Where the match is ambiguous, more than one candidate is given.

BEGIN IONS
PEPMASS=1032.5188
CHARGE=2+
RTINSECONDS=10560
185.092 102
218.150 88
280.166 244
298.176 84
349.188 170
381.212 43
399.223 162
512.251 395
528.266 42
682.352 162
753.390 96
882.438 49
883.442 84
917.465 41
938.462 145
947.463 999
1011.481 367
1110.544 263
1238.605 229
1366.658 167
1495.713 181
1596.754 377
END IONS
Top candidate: AVPSLTEQQVEEAGIYMAK (99%)
Molecular formula: C90H146N22O31S
Intensity explained: 96%
Source protein: YebG family protein (PP_4616, Q88E52)
Position in protein: 43-61
Measured neutral mass: 2063.023 Da
Order not shown by the fragments: A1-V2, P3-L5, G14-I15, A18-K19
Assigned peaks:
ion	m/z
y2	218.150
y3	349.188
y4	512.251
y6	682.352
y7	753.390
y8	882.438
y9	1011.481
y10	1110.544
y11	1238.605
y12	1366.658
y13	1495.713
y14	1596.754
y17(2+)	947.463
y17-18(2+)	938.462
int PS	185.092
int PSL-18	280.166
int PSL	298.176
int PSLT	399.223
int PSLTE	528.266

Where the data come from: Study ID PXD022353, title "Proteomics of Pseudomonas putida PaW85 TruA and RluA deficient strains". The sample was prepared from Pseudomonas putida KT2440. Sample details: strain: PaW85 (KT2440 isogenic); material: whole cells; genotype: wild type; medium: M9 glucose + casamino acids; time: mid-log phase. Proteolysis was carried out with trypsin. Spectra were acquired on LTQ Orbitrap XL.